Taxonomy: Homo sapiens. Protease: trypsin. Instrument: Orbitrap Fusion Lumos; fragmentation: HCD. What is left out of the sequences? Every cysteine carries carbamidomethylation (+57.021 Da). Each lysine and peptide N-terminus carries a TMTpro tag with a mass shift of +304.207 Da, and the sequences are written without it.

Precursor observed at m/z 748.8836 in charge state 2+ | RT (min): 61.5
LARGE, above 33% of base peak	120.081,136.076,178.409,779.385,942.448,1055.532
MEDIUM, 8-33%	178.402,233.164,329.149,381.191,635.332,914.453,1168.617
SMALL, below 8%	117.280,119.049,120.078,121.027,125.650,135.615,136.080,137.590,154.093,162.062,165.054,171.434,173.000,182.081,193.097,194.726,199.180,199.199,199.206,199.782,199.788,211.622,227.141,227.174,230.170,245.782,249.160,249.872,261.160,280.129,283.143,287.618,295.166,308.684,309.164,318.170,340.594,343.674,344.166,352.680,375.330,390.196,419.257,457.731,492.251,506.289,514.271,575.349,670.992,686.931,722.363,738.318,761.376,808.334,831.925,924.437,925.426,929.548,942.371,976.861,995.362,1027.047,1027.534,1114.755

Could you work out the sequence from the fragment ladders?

Precursor m/z = 748.8836, charge = 2+, neutral mass = 1495.753 Da.

b series, reading in from the N-terminus, initial value a proton (1.007):
b1 419.257: +418.250 = N with the terminal +304.21
b2 506.289: +87.032 = S
b3 635.332: +129.043 = E
b4 722.363: +87.031 = S
b5 779.385: +57.022 = G
b6 942.448: +163.063 = Y
b7 1055.532: +113.084 = L/I
b8 1168.617: +113.085 = L/I
Subtract the last b ion from the whole peptide (MH+, less water): 310.13 = a gap consistent with F + Y

Sequence with mass gaps: NSESGYLL<gap 310.13>. Any L could be I.

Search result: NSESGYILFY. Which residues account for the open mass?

- FY: calculated 310.132, observed 310.13
Total: 1495.752 Da calculated, 1495.753 Da from the precursor.

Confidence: 0.99
Peak annotations:
- y1, 182.081
- y2, 329.149
- b1, 419.257
- b2, 506.289
- b3, 635.332
- b4, 722.363
- b5, 779.385
- b6, 942.448
- b7, 1055.532
- b8, 1168.617
- b5-18, 761.376
- b6-18, 924.437
- b6-17, 925.426
- a6, 914.453
- a7, 1027.534
- internal-IL-28, 199.180
- internal-IL, 227.174
- internal-LF-28, 233.164
- internal-LF, 261.160
- immonium F, 120.081
- immonium Y, 136.076